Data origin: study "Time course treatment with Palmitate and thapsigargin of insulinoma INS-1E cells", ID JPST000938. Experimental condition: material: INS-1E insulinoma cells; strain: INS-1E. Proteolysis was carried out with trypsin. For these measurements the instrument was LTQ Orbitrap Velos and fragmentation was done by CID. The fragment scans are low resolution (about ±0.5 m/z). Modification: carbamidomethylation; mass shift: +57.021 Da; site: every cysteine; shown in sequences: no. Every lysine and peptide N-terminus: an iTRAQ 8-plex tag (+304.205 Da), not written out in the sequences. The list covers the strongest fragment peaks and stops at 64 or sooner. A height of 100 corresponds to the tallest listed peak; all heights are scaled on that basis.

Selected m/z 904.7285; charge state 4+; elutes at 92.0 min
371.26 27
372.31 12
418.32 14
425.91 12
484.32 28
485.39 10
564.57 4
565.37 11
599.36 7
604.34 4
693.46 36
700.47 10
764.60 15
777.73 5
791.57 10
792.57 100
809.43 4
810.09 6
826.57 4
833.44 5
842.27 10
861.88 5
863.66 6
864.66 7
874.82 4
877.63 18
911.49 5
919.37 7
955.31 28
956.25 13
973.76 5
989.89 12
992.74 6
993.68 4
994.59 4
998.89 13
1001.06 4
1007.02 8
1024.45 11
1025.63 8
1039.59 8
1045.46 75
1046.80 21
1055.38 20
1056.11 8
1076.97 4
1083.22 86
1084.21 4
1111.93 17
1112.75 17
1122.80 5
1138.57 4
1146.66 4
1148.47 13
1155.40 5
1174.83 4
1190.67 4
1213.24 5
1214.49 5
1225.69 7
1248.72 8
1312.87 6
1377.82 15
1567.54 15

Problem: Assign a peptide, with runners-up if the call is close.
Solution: LKPECSTEELLSILSDAEEYTDLPVR
Estimated probability: 99%
Lower-ranked matches: none found

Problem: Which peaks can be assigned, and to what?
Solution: y3 at 371.26, y4 at 484.32, y5 at 599.36, y6 at 700.47, y7 at 863.66, y21^2+ at 1190.67, b1 at 418.32, b2^2+ at 425.91, b8^2+ at 777.73, b9^2+ at 842.27, b11^2+ at 955.31, b12^2+ at 998.89, b13^2+ at 1055.38, b14^2+ at 1111.93, b15^2+ at 1155.40, b18^2+ at 1312.87, y4 13C at 485.39

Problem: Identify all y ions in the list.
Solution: y3, y4, y5, y6, y7 and y21.